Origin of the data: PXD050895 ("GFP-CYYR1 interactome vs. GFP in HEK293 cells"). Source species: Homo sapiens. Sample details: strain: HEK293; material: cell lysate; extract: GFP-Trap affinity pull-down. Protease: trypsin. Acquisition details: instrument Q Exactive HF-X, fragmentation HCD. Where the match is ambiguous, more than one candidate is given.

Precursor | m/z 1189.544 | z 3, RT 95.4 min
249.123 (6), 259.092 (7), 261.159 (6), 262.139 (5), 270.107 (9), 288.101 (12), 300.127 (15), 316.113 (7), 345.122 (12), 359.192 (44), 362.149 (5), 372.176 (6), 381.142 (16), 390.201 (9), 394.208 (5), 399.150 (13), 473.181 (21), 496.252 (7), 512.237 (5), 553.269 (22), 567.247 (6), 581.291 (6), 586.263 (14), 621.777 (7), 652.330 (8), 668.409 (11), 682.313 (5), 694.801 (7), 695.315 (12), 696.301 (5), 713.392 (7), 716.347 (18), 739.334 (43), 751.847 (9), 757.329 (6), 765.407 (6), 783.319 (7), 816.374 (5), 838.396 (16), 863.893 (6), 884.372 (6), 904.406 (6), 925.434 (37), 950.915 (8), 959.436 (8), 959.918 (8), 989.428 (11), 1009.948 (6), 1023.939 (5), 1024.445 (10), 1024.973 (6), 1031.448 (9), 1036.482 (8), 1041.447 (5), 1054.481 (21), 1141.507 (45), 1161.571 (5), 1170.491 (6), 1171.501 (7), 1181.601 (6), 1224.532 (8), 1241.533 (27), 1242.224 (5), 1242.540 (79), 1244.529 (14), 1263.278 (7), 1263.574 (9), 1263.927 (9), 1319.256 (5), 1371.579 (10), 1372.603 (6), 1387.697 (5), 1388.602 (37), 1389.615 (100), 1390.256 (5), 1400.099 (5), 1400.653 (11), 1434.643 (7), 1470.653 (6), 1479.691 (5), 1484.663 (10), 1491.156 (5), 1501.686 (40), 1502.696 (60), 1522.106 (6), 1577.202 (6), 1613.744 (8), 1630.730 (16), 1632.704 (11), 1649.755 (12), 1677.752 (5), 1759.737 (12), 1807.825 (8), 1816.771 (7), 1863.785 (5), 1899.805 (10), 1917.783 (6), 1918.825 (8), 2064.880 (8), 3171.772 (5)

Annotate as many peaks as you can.
y2: 262.14
y3: 359.19
y4: 496.25
y5: 553.27
y6: 682.31
y7: 739.33
y8: 838.40
y9: 925.43
y10: 1054.48
y11: 1141.51
y12: 1242.54
y12++: 621.78
y13: 1389.62
y13++: 695.32
y14: 1502.70
y14++: 751.85
y15: 1649.76
y17: 1807.83
y23++: 1263.57
y27++: 1491.16
b2: 288.10
b3: 345.12
b4: 473.18
b5: 586.26
b7: 757.33
b8: 904.41
b9: 1041.45
b10: 1170.49
b11: 1241.53
b12: 1388.60
b12++: 694.80
b13: 1501.69
b14: 1630.73
b16: 1816.77
b17++: 959.44
b18: 2064.88
y10-H2O: 1036.48
y13-NH3: 1372.60
y15-H2O++: 816.37
y19-NH3++: 1024.97
b9-NH3: 1024.45
b11-NH3: 1224.53
b12-NH3: 1371.58
b13-NH3: 1484.66
b17-H2O: 1899.81
b17-NH3++: 950.92
b18-H2O++: 1023.94
b26-NH3++: 1434.64
internal TF: 249.12
internal EE: 259.09
internal FI: 261.16
internal NGQ: 300.13
internal EEG: 316.11
internal IEE: 372.18
internal FIE: 390.20
b10 iso1: 1171.50

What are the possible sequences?
[+42.0106]-MNGQLNGFHEAFIEEGTFLFTSESVGEGHPDK [very high, 99%]

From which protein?
S-adenosylmethionine synthase isoform type-2 (MAT2A, P31153), residues 1 to 32.